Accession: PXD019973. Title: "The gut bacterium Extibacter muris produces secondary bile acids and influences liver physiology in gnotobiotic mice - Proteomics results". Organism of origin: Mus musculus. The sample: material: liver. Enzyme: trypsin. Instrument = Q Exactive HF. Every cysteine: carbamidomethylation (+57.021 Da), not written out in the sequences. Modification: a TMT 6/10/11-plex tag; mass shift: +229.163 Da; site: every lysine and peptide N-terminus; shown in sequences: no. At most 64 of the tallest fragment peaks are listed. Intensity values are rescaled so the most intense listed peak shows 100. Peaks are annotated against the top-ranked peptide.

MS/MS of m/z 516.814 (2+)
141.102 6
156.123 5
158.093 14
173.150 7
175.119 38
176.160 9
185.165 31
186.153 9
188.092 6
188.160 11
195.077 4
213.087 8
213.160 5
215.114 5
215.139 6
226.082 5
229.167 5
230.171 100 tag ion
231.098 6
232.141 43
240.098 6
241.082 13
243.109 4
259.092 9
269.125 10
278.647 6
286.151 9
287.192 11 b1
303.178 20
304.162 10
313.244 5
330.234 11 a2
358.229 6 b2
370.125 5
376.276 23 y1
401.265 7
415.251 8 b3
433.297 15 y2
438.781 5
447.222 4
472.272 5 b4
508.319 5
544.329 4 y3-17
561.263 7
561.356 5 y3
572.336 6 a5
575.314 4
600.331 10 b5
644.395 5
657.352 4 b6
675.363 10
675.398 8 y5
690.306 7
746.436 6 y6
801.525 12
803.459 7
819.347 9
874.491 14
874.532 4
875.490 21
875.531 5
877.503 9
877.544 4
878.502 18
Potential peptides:
- GAGGQGK 99%
Modifications: only the fixed ones
Chemical formula: C38[13C]8H79N11[15N]2O13
Monoisotopic mass: 1031.6129 Da
Backbone bonds with an ion: 6 of 6
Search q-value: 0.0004
Neutral mass: 1031.613 Da